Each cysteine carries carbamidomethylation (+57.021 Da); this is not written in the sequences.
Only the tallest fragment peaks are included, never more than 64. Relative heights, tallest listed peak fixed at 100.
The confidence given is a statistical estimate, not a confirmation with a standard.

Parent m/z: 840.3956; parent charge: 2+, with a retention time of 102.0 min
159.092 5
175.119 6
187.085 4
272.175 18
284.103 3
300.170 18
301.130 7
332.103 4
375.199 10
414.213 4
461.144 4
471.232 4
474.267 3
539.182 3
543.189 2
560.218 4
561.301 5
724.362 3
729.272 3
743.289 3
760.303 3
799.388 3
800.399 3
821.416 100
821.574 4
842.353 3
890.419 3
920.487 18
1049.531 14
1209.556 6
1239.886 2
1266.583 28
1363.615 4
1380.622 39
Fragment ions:
mz,ion
175.119,y1
375.199,y3
474.267,y4
561.301,y5
724.362,y6
821.416,y7
920.487,y8
1049.531,y9
1209.556,y10
1266.583,y11
1380.622,y12
300.170,b2
414.213,b3
471.232,b4
760.303,b6
743.289,b6-NH3
842.353,b7-NH3
272.175,a2
301.130,int. WN
332.103,int. NGC
461.144,int. NGCE
159.092,immonium W
Candidate: IWNGCEVPYSVAER - 99%
Molecular formula: C74H110N20O23S | Calculated mass: 1678.7773 Da | Intensity explained: 89% | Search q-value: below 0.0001 | Protein's organism: Aquifex aeolicus

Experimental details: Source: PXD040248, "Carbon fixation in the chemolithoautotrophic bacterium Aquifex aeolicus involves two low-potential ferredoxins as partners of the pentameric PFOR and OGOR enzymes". The biological source of the sample is Aquifex aeolicus. Proteolysis was carried out with trypsin. Fragment spectra were generated by HCD and measured on Q Exactive.